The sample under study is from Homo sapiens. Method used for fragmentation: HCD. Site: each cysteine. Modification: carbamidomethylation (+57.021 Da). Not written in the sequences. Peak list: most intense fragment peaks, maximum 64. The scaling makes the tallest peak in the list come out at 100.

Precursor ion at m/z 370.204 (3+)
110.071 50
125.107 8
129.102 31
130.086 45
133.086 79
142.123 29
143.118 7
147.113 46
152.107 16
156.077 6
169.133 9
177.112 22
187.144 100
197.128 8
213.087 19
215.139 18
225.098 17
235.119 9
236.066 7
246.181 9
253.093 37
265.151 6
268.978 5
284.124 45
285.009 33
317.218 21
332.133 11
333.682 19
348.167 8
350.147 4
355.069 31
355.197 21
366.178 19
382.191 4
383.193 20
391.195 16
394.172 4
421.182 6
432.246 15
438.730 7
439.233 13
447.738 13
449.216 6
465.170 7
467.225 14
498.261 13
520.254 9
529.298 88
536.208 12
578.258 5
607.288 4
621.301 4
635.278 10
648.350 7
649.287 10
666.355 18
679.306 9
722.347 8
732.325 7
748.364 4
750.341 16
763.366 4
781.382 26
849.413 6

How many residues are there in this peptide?
10 residues.

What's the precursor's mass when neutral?
With 1.00728 as the proton mass, (m/z − 1.00728) × 3 = 1107.590 Da.

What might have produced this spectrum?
{"LTLDHPDAVK": "99%"}

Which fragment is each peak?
{"110.071": "immonium H", "129.102": "y1-18", "130.086": "y1-17", "147.113": "y1", "187.144": "a2", "197.128": "b2-18", "213.087": "internal-PD", "215.139": "b2", "225.098": "internal-DH-28", "235.119": "internal-HP", "246.181": "y2", "253.093": "internal-DH", "265.151": "y5^2+", "284.124": "internal-PDA", "317.218": "y3", "333.682": "y6^2+", "350.147": "internal-DHP", "366.178": "internal-LDH", "382.191": "y7-18^2+", "383.193": "internal-PDAV", "391.195": "y7^2+", "421.182": "internal-HPDA", "432.246": "y4", "438.730": "y8-18^2+", "447.738": "y8^2+", "465.170": "internal-DHPD", "467.225": "internal-TLDH", "498.261": "y9^2+", "529.298": "y5", "648.350": "y6-18", "666.355": "y6", "763.366": "y7-18", "781.382": "y7"}

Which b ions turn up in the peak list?
b2.

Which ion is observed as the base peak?
m/z: 187.144 | Ion: a2 | Description: the first 2 residues (LT), charge 1+, minus CO

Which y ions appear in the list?
y1, y2, y3, y4, y5, y6, y7, y8 and y9.